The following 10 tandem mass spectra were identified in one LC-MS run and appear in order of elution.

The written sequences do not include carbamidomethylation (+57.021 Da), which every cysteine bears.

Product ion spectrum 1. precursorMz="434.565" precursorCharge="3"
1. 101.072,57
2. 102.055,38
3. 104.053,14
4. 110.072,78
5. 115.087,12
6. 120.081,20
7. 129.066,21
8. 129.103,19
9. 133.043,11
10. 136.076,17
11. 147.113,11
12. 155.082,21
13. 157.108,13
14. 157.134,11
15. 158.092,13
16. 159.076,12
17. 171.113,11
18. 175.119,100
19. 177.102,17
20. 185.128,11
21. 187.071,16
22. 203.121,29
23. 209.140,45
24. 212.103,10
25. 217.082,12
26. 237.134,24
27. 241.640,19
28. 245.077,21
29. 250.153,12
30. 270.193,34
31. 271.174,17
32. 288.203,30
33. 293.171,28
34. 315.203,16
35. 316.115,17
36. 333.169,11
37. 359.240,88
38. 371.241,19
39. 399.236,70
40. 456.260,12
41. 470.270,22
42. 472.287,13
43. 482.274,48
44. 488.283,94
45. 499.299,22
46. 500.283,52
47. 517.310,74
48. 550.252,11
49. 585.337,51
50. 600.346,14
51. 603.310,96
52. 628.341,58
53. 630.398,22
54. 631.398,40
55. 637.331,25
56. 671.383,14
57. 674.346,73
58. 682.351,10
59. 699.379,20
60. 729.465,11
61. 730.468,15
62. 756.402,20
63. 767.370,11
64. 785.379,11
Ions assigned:
175.119	y1
603.310	y5
488.283	y4
359.240	y3
674.346	y6
399.236	b3
628.341	b5
101.072	immonium Q
500.283	b4
482.274	b4-H2O
102.055	immonium E
270.193	b2
288.203	y2
470.270	y4-H2O
245.077	int. DE
699.379	b6
371.241	a3
241.640	b4-H2O 2+
271.174	y2-NH3
316.115	int. ADE
187.071	int. AD
600.346	a5
671.383	a6
157.108	y1-H2O
472.287	a4
158.092	y1-NH3
159.076	int. AD-CO
217.082	int. DE-CO
157.134	int. AL-CO
785.379	y7-NH3
185.128	int. AL
682.351	b6-NH3
Best candidate: RLETQADEALR, secure

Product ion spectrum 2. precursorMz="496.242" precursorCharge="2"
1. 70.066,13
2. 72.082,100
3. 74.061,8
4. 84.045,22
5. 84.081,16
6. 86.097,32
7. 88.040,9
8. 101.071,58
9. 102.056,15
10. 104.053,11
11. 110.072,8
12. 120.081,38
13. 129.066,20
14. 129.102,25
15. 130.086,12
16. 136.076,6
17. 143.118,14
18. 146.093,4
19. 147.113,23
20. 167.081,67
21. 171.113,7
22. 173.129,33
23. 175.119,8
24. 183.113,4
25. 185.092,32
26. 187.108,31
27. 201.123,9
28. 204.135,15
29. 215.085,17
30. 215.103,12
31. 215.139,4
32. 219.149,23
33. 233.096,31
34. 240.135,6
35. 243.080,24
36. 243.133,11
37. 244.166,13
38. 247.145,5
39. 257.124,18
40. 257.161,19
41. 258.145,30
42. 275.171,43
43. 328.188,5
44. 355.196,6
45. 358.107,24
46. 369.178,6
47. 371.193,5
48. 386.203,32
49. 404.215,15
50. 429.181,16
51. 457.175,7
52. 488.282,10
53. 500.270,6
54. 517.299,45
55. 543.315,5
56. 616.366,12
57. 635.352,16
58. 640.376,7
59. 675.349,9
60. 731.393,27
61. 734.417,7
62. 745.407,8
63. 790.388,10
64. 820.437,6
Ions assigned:
72.082	immonium V
101.071	immonium Q
517.299	y4
275.171	y2
386.203	y3-H2O
86.097	immonium L/I
187.108	int. DV-CO
233.096	a2
258.145	y2-NH3
731.393	y6
129.102	y1-H2O
243.080	b2-H2O
358.107	b3-H2O
147.113	y1
84.045	immonium E-H2O
257.161	y2-H2O
84.081	immonium K-NH3
102.056	a1
404.215	y3
616.366	y5
130.086	y1-NH3
215.103	int. DV
104.053	immonium M
243.133	int. LE
88.040	immonium D
457.175	b4-H2O
500.270	y4-NH3
371.193	int. LEQ
328.188	int. DVL
215.139	int. LE-CO
Best candidate: EMDVLEQK, secure

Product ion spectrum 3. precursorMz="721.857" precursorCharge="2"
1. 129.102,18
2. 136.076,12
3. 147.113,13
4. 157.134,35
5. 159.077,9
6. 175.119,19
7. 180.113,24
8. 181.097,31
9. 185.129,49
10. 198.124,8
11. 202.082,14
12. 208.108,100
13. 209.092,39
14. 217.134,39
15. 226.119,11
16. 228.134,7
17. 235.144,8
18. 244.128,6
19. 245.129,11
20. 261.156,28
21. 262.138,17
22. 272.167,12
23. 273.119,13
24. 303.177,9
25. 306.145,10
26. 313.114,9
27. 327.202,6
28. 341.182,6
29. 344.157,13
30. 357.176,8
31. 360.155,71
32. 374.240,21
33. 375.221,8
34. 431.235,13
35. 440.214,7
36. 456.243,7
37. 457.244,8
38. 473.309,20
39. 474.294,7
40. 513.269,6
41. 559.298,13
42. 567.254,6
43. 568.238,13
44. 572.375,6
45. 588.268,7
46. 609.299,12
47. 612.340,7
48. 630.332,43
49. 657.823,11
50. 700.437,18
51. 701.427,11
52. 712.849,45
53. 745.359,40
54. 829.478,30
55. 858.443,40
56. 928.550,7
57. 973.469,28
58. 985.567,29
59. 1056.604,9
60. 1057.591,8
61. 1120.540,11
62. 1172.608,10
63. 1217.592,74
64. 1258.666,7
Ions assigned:
208.108	b2-H2O
1217.592	y10
360.155	int. PFD
712.849	prec-H2O 2+
630.332	y5
745.359	y6
858.443	y7
209.092	b2-NH3
217.134	int. PF-CO
973.469	y8
175.119	y1
431.235	y3
559.298	y4
568.238	b5-NH3
609.299	y10 2+
1120.540	y9
657.823	y11 2+
245.129	int. PF
226.119	b2
306.145	b3-NH3
303.177	y2
198.124	a2
588.268	int. PFDLD
567.254	b5-H2O
Best candidate: QPPFDLDAQQQR, secure

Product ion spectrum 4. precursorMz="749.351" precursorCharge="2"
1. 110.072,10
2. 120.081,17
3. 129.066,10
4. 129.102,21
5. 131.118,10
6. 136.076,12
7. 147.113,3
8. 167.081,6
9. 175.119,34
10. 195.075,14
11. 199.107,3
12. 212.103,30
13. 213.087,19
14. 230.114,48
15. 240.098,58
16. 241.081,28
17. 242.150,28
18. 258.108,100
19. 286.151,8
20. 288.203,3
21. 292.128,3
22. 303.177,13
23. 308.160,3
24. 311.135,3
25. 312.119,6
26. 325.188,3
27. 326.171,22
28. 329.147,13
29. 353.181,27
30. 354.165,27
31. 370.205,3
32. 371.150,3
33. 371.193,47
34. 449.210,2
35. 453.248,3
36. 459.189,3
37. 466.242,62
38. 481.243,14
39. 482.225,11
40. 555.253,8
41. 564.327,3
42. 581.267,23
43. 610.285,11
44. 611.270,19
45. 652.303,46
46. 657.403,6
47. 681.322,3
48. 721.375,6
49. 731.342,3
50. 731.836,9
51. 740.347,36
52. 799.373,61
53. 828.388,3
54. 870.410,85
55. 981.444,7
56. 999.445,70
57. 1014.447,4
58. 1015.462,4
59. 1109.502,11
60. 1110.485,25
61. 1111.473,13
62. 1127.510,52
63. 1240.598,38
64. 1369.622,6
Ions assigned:
258.108	b2
870.410	y7
999.445	y8
466.242	y3
799.373	y6
240.098	b2-H2O
1127.510	y9
230.114	a2
371.193	b3
652.303	y5
1240.598	y10
740.347	prec-H2O 2+
175.119	y1
242.150	int. IQ
241.081	b2-NH3
354.165	b3-NH3
353.181	b3-H2O
1110.485	y9-NH3
581.267	y4
611.270	b5-NH3
120.081	immonium F
481.243	b4-H2O
329.147	int. QEA
303.177	y2
136.076	immonium Y
482.225	b4-NH3
1109.502	y9-H2O
610.285	b5-H2O
555.253	y9-H2O 2+
286.151	y2-NH3
981.444	y8-H2O
1369.622	y11
1014.447	b9-H2O
828.388	b7-H2O
292.128	int. YQ
311.135	int. QEA-H2O
681.322	b6-H2O
449.210	y3-NH3
Best candidate: QEIQEAFADYQR, secure

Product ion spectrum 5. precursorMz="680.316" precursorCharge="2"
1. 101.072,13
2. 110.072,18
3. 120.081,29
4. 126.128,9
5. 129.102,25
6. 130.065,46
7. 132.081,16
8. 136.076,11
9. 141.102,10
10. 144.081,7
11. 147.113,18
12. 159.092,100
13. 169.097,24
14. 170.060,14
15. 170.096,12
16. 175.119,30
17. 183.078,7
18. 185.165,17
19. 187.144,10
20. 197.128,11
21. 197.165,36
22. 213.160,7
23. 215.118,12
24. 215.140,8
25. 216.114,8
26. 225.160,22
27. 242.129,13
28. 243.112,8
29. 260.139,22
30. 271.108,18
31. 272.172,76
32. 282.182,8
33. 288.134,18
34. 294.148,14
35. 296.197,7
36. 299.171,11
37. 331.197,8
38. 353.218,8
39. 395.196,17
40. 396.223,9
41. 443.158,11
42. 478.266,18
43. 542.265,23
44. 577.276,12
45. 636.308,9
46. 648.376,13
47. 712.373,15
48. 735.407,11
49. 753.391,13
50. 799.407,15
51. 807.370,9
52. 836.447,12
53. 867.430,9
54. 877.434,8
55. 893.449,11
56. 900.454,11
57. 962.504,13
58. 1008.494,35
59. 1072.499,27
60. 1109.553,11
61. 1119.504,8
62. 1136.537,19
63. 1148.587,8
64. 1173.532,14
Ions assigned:
159.092	immonium W
1008.494	y10-CH4SO
120.081	immonium F
1072.499	y10
129.102	y1-H2O
542.265	y4
260.139	a2
147.113	y1
478.266	y4-CH4SO
288.134	b2
395.196	y3
799.407	y7
712.373	y6
294.148	y2
1173.532	y11
648.376	y6-CH4SO
836.447	y8-CH4SO
735.407	y7-CH4SO
900.454	y8
1109.553	y11-CH4SO
331.197	y3-CH4SO
Best candidate: WTGDTSGIFTM[+15.9949]K, secure

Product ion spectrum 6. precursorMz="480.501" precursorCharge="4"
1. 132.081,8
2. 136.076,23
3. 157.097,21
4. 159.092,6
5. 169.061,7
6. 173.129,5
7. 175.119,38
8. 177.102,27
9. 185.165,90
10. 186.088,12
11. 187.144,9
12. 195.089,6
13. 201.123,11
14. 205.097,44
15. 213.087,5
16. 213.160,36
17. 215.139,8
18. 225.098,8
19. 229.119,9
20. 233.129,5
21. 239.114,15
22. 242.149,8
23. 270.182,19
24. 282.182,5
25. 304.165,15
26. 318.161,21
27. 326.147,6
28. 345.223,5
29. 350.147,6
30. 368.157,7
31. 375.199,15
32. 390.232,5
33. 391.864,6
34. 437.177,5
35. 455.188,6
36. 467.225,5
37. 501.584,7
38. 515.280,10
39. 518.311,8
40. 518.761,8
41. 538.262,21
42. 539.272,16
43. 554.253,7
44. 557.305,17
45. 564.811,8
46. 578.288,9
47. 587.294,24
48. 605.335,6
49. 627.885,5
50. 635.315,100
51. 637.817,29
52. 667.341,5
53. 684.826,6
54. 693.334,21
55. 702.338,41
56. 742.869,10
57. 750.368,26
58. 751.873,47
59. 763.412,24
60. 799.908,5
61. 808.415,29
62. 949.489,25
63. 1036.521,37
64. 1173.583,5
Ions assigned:
635.315	y5
185.165	int. VL-CO
751.873	y12 2+
205.097	b2
702.338	y11 2+
175.119	y1
1036.521	y8
213.160	int. VL
808.415	b14 2+
637.817	y10 2+
177.102	a2
949.489	y7
763.412	y6
587.294	y9 2+
136.076	immonium Y
693.334	y11-H2O 2+
157.097	int. GV
318.161	y5 2+
538.262	y4
270.182	int. GVL
539.272	int. HSWK
304.165	b3
375.199	y3
239.114	int. TH
201.123	int. VE-CO
742.869	y12-H2O 2+
229.119	int. VE
578.288	y9-H2O 2+
225.098	int. HS
518.761	y8 2+
368.157	int. ETH
501.584	y12 3+
326.147	int. THS
350.147	int. ETH-H2O
159.092	immonium W
455.188	int. ETHS
391.864	y9 3+
1173.583	y9
799.908	b14-NH3 2+
467.225	int. VETH
Best candidate: FGVLVETHSWKPYAER, secure

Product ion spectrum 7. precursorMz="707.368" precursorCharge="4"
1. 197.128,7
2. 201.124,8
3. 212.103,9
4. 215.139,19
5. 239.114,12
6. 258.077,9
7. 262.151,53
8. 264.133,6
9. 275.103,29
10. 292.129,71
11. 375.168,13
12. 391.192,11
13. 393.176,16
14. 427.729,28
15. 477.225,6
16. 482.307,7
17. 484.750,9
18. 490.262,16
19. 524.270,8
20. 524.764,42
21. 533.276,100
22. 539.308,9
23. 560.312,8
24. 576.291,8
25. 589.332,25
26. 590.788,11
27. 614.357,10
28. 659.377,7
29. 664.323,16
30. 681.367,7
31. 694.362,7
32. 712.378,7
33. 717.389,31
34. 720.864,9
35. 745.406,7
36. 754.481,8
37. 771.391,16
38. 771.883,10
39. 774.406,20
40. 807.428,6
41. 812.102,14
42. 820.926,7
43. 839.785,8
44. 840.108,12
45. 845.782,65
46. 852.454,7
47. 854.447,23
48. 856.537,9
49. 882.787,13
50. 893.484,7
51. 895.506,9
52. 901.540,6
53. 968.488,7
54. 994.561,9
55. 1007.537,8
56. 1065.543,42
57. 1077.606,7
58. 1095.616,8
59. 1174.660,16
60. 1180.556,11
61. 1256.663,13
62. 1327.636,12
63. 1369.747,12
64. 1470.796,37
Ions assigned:
533.276	y9 2+
292.129	b2
845.782	y22 3+
262.151	y2
1065.543	y9
524.764	y9-NH3 2+
717.389	y6
275.103	b2-NH3
427.729	y7 2+
589.332	y5
854.447	y7
774.406	y20 3+
215.139	int. TL
664.323	y11 2+
771.391	y13 2+
393.176	b3
490.262	y4
812.102	y21 3+
375.168	b3-H2O
1327.636	y11
1180.556	y10
590.788	y10 2+
391.192	y3
720.864	y12 2+
212.103	int. PN
484.750	y8 2+
201.124	int. VT
524.270	y9-H2O 2+
576.291	int. PNHQV
968.488	y8
712.378	y18 3+
197.128	int. TL-H2O
820.926	y14 2+
264.133	a2
Best candidate: YQTLADRPLQVTLFDPNHQVVESR, secure

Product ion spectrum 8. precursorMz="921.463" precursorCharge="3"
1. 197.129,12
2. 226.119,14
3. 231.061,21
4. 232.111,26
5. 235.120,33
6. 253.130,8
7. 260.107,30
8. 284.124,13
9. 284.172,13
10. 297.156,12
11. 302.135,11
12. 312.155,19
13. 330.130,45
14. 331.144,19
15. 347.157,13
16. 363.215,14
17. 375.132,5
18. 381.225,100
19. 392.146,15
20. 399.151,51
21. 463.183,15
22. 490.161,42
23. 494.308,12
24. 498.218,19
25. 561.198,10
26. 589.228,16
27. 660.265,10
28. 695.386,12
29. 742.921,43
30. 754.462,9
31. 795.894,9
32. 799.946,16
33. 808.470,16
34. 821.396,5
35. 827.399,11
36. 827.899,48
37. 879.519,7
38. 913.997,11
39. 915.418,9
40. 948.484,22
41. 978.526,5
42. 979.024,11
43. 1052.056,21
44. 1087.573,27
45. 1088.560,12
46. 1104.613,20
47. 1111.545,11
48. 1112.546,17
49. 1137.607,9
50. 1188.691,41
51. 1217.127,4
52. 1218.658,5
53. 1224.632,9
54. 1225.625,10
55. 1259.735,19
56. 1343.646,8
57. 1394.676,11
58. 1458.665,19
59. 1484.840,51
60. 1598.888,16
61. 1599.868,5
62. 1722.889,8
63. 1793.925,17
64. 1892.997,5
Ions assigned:
381.225	y3
1484.840	y13
330.130	b3
742.921	y13 2+
490.161	b4
1188.691	y10
235.120	int. PH
260.107	int. VC
1087.573	y19 2+
232.111	int. VC-CO
231.061	b2
1052.056	y18 2+
331.144	int. CVA
1259.735	y11
799.946	y14 2+
589.228	b5
1598.888	y14
392.146	int. FED
463.183	int. AFED
363.215	y3-H2O
226.119	int. PQ
284.172	y2
297.156	int. PQA
494.308	y4
695.386	int. PTHVLF
979.024	y17 2+ isotope
913.997	y16 2+
302.135	a3
660.265	b6
754.462	y6
978.526	y17 2+
375.132	int. DVC
1217.127	y21 2+
Best candidate: DDVCVAFEDINPQAPTHVLFIPHK, secure

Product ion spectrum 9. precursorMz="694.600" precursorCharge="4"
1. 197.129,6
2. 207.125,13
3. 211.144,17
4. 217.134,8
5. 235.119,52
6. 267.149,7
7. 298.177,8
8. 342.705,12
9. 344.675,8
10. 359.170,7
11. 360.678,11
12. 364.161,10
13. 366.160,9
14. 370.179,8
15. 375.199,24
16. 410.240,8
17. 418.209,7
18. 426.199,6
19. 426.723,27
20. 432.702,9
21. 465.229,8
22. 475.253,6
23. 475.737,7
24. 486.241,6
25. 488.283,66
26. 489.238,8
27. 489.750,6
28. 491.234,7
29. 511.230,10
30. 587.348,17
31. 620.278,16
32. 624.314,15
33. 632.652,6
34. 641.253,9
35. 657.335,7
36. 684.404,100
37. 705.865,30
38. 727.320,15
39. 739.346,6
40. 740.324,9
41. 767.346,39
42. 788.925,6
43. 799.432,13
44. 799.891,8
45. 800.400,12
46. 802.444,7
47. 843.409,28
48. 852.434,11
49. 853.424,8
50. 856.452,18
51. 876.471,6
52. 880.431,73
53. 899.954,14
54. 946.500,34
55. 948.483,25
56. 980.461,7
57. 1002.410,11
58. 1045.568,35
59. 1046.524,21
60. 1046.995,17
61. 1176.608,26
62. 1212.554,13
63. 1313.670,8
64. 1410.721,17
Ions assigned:
684.404	y6
880.431	b8
488.283	y4
235.119	int. PH
767.346	b7
1045.568	y9
946.500	y8
705.865	y12 2+
843.409	y15 2+
1176.608	y10
948.483	y17 2+
375.199	y3
1410.721	y12
587.348	y5
211.144	int. LP
620.278	b6
624.314	int. PHEFL
727.320	int. PHMVFD
899.954	y16 2+
207.125	int. PH-CO
799.432	y7
342.705	y6 2+
852.434	a8
511.230	int. PHEF
364.161	int. PHE
366.160	int. MPH
799.891	y14 2+
465.229	int. PHMV
298.177	int. PLS
1313.670	y11
657.335	y11 2+
980.461	b18-NH3 2+
491.234	b5
486.241	int. PLSGM
632.652	y17 3+
197.129	int. PV
Best candidate: AGQPHEFLPLSGMPHMVFDPVLAER, secure

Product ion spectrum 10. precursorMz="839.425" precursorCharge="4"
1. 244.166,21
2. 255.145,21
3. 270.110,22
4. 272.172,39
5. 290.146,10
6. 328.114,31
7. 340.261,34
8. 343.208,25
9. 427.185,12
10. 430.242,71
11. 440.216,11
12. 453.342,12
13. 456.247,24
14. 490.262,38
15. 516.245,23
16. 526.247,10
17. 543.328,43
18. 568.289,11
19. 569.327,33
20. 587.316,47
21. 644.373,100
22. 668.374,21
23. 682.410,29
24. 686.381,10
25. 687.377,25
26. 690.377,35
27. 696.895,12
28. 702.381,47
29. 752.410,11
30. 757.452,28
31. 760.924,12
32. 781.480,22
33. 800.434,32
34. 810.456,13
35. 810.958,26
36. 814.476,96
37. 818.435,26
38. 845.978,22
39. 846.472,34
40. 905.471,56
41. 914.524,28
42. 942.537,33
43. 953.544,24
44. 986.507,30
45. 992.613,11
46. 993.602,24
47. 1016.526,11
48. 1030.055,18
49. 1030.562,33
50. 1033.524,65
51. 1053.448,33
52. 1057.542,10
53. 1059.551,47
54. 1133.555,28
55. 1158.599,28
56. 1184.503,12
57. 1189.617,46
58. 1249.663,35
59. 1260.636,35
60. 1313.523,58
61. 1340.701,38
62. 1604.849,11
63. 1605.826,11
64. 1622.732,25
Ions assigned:
644.373	y6
814.476	y8
430.242	y4
1313.523	b11
543.328	y5
272.172	y2
1053.448	b9
942.537	y9
1133.555	b20 2+
757.452	y7
914.524	y17-H2O 2+
343.208	y3
1622.732	b14
516.245	int. PFAEA
255.145	y2-NH3
1184.503	b10
1604.849	y15
Best candidate: MSYAFHSTQMEPVLKPFAEAFQGLTLSAPR, probable

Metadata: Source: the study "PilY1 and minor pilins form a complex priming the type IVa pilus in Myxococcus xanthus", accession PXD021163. The sample is from Myxococcus xanthus DK 1622. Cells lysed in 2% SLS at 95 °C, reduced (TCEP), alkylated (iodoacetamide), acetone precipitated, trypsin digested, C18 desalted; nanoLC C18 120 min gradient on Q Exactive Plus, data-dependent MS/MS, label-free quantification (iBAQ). The sample: strain: DK1622 derivative. Digestion: trypsin.